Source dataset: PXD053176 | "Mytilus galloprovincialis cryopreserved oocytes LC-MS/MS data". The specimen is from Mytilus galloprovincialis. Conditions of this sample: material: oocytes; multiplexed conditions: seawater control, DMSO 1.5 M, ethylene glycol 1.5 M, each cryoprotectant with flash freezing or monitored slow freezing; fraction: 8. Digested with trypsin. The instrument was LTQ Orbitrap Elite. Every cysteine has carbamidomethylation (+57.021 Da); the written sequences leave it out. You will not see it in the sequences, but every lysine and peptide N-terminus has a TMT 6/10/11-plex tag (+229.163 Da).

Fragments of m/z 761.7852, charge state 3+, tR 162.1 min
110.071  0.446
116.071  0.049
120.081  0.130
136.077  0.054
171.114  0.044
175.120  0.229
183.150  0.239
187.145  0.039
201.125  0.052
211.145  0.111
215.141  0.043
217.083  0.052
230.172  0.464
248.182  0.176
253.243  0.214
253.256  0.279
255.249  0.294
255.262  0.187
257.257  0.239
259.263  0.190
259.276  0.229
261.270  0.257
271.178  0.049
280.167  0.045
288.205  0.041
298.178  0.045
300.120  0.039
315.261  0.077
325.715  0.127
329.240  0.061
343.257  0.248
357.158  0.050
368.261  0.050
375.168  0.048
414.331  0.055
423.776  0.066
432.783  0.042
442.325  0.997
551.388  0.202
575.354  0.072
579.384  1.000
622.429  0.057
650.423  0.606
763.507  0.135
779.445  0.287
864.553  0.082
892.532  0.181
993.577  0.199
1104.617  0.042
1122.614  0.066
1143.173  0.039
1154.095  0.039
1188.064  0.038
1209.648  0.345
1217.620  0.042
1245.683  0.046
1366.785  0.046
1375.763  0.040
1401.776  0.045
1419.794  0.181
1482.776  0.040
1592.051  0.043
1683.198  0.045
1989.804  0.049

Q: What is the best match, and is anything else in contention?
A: LVHAITPLSETLGFSTVLR
How sure: 0.99
Could also be: none in contention

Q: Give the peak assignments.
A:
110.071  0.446 imm(H)
116.071  0.049 unknown
120.081  0.130 imm(F)
136.077  0.054 unknown
171.114  0.044 internal-LG
175.120  0.229 y1
183.150  0.239 internal-PL-CO
187.145  0.039 internal-IT-CO
201.125  0.052 internal-LS
211.145  0.111 internal-PL
215.141  0.043 internal-IT
217.083  0.052 internal-SE
230.172  0.464 whole tag
248.182  0.176 unknown
253.243  0.214 unknown
253.256  0.279 unknown
255.249  0.294 unknown
255.262  0.187 unknown
257.257  0.239 unknown
259.263  0.190 unknown
259.276  0.229 unknown
261.270  0.257 unknown
271.178  0.049 y2-NH3
280.167  0.045 internal-PLS-H2O
288.205  0.041 y2
298.178  0.045 internal-PLS
300.120  0.039 unknown
315.261  0.077 a1
325.715  0.127 b4++
329.240  0.061 unknown
343.257  0.248 b1
357.158  0.050 unknown
368.261  0.050 unknown
375.168  0.048 unknown
414.331  0.055 a2
423.776  0.066 b6-H2O++
432.783  0.042 b6++
442.325  0.997 b2
551.388  0.202 a3
575.354  0.072 y5
579.384  1.000 b3
622.429  0.057 a4
650.423  0.606 b4
763.507  0.135 b5
779.445  0.287 y7
864.553  0.082 b6
892.532  0.181 y8
993.577  0.199 y9
1104.617  0.042 y10-H2O
1122.614  0.066 y10
1143.173  0.039 unknown
1154.095  0.039 unknown
1188.064  0.038 unknown
1209.648  0.345 y11
1217.620  0.042 unknown
1245.683  0.046 unknown
1366.785  0.046 unknown
1375.763  0.040 unknown
1401.776  0.045 y13-H2O
1419.794  0.181 y13
1482.776  0.040 unknown
1592.051  0.043 unknown
1683.198  0.045 unknown
1989.804  0.049 unknown

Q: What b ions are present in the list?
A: b1, b2, b3, b4, b5 and b6.

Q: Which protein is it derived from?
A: Elongation factor G (MGAL_10B028456, A0A8B6GFE8), residues 691 to 709.